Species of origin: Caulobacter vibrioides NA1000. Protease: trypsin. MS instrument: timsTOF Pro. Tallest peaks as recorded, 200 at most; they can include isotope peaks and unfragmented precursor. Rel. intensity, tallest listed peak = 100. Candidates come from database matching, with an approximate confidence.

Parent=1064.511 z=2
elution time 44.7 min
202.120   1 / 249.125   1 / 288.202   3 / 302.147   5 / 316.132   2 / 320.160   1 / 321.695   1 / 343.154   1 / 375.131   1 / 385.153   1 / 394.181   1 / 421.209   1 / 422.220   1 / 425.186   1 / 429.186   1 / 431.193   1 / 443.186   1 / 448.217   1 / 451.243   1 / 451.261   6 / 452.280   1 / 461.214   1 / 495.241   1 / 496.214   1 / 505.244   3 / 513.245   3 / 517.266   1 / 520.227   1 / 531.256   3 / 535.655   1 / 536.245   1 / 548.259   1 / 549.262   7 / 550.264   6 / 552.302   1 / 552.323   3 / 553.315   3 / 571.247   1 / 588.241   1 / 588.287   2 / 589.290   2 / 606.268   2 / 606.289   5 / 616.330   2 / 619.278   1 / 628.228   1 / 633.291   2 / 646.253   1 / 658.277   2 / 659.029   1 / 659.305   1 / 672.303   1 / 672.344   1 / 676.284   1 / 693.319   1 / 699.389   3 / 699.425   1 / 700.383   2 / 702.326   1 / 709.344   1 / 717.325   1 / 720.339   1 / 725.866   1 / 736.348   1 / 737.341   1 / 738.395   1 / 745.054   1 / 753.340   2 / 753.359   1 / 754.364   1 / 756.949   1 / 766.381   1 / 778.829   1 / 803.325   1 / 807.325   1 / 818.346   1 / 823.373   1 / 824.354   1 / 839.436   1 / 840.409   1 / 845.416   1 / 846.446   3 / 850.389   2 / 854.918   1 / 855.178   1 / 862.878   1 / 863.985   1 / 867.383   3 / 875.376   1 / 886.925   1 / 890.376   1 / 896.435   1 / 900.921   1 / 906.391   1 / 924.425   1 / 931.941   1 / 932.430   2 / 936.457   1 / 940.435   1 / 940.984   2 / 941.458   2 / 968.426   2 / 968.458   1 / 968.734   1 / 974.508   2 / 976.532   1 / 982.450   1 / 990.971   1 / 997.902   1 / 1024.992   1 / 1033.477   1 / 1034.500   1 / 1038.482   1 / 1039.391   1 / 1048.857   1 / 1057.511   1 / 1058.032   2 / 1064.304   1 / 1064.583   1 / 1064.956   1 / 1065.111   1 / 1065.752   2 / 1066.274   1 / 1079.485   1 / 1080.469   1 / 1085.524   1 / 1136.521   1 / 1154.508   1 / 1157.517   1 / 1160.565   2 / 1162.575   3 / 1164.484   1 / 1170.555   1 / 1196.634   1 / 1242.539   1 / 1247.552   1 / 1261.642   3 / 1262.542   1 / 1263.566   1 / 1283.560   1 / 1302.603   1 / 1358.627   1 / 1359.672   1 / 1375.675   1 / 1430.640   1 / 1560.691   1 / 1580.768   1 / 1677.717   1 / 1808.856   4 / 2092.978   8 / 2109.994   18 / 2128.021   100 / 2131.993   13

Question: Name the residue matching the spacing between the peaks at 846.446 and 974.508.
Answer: The gap amounts to 128.062; the matching residue is glutamine (Q) at residue mass 128.059.

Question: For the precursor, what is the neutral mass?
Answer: First m/z − 1.00728, then × 2: 2127.007 Da.

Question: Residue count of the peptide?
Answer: 18 residues long.

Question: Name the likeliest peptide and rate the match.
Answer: FTATQGFNTGEQFFTYLR (confident, 99%)

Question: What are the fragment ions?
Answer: 288.20 is y2 | 451.26 is y3 | 552.32 is y4 | 699.39 is y5 | 846.45 is y6 | 974.51 is y7 | 1160.57 is y9 | 1261.64 is y10 | 1375.68 is y11 | 1808.86 is y15 | 940.44 is y16^2 | 990.97 is y17^2 | 249.13 is b2 | 320.16 is b3 | 421.21 is b4 | 549.26 is b5 | 606.29 is b6 | 753.36 is b7 | 867.38 is b8 | 968.46 is b9 | 1154.51 is b11 | 1085.52 is y8-18 | 1358.63 is y11-17 | 845.42 is y14-18^2 | 896.44 is y15-17^2 | 931.94 is y16-17^2 | 982.45 is y17-17^2 | 302.15 is b3-18 | 531.26 is b5-18 | 588.29 is b6-18 | 850.39 is b8-17 | 1136.52 is b11-18 | 2128.02 is precursor | 589.29 is b6-18 iso1

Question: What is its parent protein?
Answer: Chitooligosaccharide deacetylase (CCNA_02688, A0A0H3CB99), residues 216 to 233.

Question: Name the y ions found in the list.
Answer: y2, y3, y4, y5, y6, y7, y9, y10, y11, y15, y16 and y17.

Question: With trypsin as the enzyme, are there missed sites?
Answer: Missed sites: 0.

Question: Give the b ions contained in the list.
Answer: b2, b3, b4, b5, b6, b7, b8, b9 and b11.